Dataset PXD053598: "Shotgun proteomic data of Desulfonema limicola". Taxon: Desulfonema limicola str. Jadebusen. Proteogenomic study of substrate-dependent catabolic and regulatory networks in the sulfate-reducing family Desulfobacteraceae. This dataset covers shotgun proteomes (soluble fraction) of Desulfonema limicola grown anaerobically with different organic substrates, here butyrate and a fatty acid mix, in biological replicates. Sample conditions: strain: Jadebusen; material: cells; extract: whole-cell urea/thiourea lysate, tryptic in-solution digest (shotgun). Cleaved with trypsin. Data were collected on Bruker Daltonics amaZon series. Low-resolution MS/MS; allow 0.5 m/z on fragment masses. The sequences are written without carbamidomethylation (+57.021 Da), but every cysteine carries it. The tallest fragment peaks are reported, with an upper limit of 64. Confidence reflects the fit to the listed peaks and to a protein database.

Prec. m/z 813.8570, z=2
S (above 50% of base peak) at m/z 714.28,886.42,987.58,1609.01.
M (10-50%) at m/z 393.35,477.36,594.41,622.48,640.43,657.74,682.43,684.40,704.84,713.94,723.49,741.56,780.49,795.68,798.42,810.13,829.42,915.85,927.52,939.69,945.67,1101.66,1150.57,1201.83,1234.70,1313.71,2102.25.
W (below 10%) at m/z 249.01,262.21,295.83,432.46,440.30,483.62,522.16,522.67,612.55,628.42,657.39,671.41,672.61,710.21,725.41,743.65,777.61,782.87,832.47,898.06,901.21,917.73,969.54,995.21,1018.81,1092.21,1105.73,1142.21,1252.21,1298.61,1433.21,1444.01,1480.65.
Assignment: SILYYTGFCEDMK
Confidence: near certain
Also possible: none
Precursor mass error: -6.8 ppm; Matched intensity: 55%; Bond coverage: 10 of 12; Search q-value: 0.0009; Protein: Acyl-CoA dehydrogenase (acdA4, A0A975BB68); Residues: 363-375; Precursor neutral mass: 1625.699 Da
Fragment matches:
393.35: y3
477.36: b4
612.55: a5
622.48: b5-H2O
640.43: b5
657.74: y10^2+
682.43: y5
714.28: y11^2+
723.49: b6-H2O
741.56: b6
780.49: b7-H2O
798.42: b7
829.42: y6
886.42: y7
917.73: a8
927.52: b8-H2O
945.67: b8
969.54: y8-H2O
987.58: y8
1105.73: b9
1150.57: y9
1234.70: b10
1313.71: y10
1480.65: b12